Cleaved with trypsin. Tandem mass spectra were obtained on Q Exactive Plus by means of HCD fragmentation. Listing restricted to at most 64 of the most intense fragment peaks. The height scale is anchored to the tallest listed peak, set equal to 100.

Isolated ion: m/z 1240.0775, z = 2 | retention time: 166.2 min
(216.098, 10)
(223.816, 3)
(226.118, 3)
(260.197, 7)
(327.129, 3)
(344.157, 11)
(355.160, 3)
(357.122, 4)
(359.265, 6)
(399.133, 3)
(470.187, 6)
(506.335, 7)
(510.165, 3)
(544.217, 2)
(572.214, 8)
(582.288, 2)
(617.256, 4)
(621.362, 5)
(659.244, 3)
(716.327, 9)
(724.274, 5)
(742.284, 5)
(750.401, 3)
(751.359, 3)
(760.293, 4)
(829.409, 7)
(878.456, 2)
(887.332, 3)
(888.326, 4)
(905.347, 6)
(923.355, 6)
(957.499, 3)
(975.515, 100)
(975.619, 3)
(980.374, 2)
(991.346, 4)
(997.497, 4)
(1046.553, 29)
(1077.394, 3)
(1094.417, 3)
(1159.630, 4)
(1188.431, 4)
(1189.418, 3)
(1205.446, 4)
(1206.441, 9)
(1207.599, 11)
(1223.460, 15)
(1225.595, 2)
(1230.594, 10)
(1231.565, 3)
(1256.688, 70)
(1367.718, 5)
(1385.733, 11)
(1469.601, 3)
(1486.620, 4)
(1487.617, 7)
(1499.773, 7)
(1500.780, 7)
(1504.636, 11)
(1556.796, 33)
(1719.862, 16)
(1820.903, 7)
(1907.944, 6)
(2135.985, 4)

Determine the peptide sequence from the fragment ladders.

Neutral precursor mass: 2478.140 Da, from m/z 1240.0775 at charge 2+.

Stepping through the y ions from the C-terminus, beginning from water plus a proton (19.018):
y2 260.197: +241.179 = tentatively K + L/I, order unknown
y3 359.265: +99.068 = V
y4 506.335: +147.070 = F
y5 621.362: +115.027 = D
y6 750.401: +129.039 = E
y7 878.456: +128.055 = Q
y8 975.515: +97.059 = P
y9 1046.553: +71.038 = A
y10 1159.630: +113.077 = L/I
y11 1256.688: +97.058 = P
y12 1385.733: +129.045 = E
y13 1499.773: +114.040 = N
y14 1556.796: +57.023 = G
y15 1719.862: +163.066 = Y
y16 1820.903: +101.041 = T
y17 1907.944: +87.041 = S
y18 2135.985: +228.041 = C(+125.05)
From the final y ion to the full peptide (MH+): 343.16 = unidentified residues

The b ladder begins at 1.007 (a proton) and is read from the N-terminus:
b2 216.098: +215.091 = tentatively N + T, or Q + S, order unknown
b3 344.157: +128.059 = Q
b4 572.214: +228.057 = C(+125.05)
b5 659.244: +87.030 = S
b6 760.293: +101.049 = T
b7 923.355: +163.062 = Y
b8 980.374: +57.019 = G
b9 1094.417: +114.043 = N
b10 1223.460: +129.043 = E
b(n) 1504.636: +281.176 = unidentified residues

Partial sequence: <gap 215.091>QC[Nethylmaleimide]STYGNEPLAPQEDFV<gap 241.179>. I and L are not distinguished.

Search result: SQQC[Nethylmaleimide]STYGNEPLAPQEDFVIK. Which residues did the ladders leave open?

The gap of 215.091 is SQ, calculated 215.091.
The gap of 241.179 is IK, calculated 241.179.
Total: 2478.137 Da calculated, 2478.140 Da from the precursor.

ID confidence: 99%
Interpreted peaks: 975.515: y8, 1256.688: y11, 1556.796: y14, 1046.553: y9, 1719.862: y15, 1223.460: b10, 1385.733: y12, 344.157: b3, 1504.636: b13, 216.098: b2, 1206.441: b10-NH3, 716.327: internal-PQEDFV, 572.214: b4, 506.335: y4, 260.197: y2, 1500.780: y13 isotope, 1820.903: y16, 1487.617: b13-NH3, 1499.773: y13, 1907.944: y17, 470.187: internal-PQED, 359.265: y3, 905.347: b7-H2O, 923.355: b7, 621.362: y5, 742.284: b6-H2O, 1367.718: y12-H2O, 617.256: internal-PQEDF, 1486.620: b13-H2O, 2135.985: y18, 1205.446: b10-H2O, 357.122: internal-QC[Nethylmaleimide], 1159.630: y10, 760.293: b6, 750.401: y6, 1094.417: b9, 355.160: internal-PQE, 327.129: b3-NH3, 1231.565: parent-NH3++, 659.244: b5, 957.499: y8-H2O, 1077.394: b9-NH3, 226.118: internal-PQ, 980.374: b8, 544.217: a4, 878.456: y7